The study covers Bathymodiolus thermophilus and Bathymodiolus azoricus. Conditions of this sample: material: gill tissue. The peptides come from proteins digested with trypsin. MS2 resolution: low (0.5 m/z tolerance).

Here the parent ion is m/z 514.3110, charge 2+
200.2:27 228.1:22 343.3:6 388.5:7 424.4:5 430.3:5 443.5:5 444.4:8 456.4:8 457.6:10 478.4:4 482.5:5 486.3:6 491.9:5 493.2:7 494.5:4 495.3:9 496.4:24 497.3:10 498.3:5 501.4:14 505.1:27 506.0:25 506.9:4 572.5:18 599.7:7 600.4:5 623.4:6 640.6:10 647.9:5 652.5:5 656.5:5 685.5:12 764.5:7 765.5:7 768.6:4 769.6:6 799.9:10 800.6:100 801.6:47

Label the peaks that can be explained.
y3 388.5, y4 501.4, y5 572.5, y6 685.5, y7 800.6, y8(2+) 457.6, b2 228.1, b4 456.4, b6 640.6, b7 768.6, b6-NH3 623.4, a2 200.2, y7 13C 801.6

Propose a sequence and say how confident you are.
NIDIALQIK
Estimated confidence: secure

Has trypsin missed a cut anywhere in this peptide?
Count: 0.

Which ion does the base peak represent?
The ion observed at m/z 800.6 is y7. It represents the last 7 residues (DIALQIK), charge 1+.

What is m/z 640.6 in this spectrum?
At m/z 640.6: b6, corresponding to the first 6 residues (NIDIAL), charge 1+.

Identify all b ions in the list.
b2, b4, b6 and b7.